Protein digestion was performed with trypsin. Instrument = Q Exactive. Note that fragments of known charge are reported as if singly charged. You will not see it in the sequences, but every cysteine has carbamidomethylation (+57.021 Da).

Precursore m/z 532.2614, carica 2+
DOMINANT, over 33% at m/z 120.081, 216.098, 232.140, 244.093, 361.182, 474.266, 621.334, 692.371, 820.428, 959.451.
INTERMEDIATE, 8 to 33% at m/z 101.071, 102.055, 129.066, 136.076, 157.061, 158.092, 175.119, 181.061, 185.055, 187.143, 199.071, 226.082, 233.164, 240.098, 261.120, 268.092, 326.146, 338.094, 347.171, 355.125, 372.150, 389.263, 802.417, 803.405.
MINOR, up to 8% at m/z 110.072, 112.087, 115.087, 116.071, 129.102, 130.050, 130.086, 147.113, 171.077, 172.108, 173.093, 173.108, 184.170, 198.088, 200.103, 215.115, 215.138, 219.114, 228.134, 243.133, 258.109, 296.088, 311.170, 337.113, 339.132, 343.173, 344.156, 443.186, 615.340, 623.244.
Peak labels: 175.12 y1; 232.14 y2; 361.18 y3; 474.27 y4; 621.33 y5; 311.17 y5++; 692.37 y6; 820.43 y7; 244.09 b2; 372.15 b3; 443.19 b4; 158.09 y1-NH3; 215.12 y2-NH3; 343.17 y3-H2O; 802.42 y7-H2O; 803.41 y7-NH3; 226.08 b2-H2O; 355.13 b3-NH3; 216.10 a2; 344.16 a3; 172.11 internal QA-CO; 200.10 internal QA; 215.14 internal IE-CO; 219.11 internal AF; 240.10 internal EQ-H2O; 243.13 internal IE; 258.11 internal EQ; 347.17 internal QAF; 101.07 Q immonium; 102.06 E immonium; 112.09 R-NH3 immonium; 120.08 F immonium
Peptide: NEQAFIEGR
P(correct): 99%
PTMs: none; Chemical formula: C45H70N14O16; Theoretical neutral mass: 1062.5094 Da; Precursor mass error: -1.1 ppm; Explained intensity: 73%; Observed mass: 1062.508 Da; Order not fixed by the main ion series: N1-E2